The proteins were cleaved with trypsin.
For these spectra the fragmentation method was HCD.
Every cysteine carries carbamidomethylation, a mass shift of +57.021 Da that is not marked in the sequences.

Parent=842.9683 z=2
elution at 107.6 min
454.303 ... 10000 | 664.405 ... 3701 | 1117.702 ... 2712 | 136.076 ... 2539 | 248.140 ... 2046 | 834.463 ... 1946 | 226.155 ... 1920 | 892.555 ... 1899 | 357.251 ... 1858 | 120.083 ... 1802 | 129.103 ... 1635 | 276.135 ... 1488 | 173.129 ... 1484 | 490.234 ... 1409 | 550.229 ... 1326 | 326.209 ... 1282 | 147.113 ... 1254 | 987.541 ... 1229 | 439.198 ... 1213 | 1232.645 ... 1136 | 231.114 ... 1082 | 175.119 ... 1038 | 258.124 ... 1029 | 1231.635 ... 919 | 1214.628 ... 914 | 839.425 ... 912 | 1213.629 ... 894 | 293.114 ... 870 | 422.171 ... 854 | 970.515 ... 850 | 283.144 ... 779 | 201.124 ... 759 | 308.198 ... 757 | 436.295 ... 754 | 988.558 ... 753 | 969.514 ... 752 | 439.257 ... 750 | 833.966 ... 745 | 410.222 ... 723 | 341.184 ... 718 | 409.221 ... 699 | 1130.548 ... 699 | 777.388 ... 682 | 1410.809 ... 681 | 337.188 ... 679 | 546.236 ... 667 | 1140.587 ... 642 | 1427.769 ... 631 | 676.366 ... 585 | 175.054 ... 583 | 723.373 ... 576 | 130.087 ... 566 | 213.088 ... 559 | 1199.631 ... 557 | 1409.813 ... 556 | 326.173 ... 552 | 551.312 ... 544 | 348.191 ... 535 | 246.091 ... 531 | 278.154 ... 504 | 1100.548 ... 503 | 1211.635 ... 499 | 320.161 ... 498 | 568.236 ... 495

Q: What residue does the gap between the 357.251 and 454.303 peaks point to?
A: The spacing comes out at 97.052. That corresponds to proline (P), residue mass 97.053.

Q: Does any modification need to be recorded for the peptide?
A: No, there is none to report.

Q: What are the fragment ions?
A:
imm F	120.083
y1-H2O	129.103
y1-NH3	130.087
imm Y	136.076
y1	147.113
int PD	213.088
int PK	226.155
a2	248.140
b2-H2O	258.124
b2	276.135
int YE	293.114
int LPP	308.198
int PDL	326.173
int KPD	341.184
y3	357.251
b3-NH3	422.171
y4-H2O	436.295
b3	439.198
int PDLL	439.257
y4	454.303
b4-H2O	550.229
b4	568.236
int PKPDLL	664.405
p-H2O^2	833.966
p-NH3^2	834.463
y8	892.555
b9-H2O	1100.548
y10	1117.702
b10-H2O	1213.629
b10-H2O+i	1214.628
b10	1231.635
b10+i	1232.645
y12	1409.813
y12+i	1410.809

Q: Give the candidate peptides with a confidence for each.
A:
1. QFYEPKPDLLPPLK (prob. 99%)

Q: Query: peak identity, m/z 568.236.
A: The peak at m/z 568.236 comes from b4, that is, the first 4 residues (QFYE), charge 1+.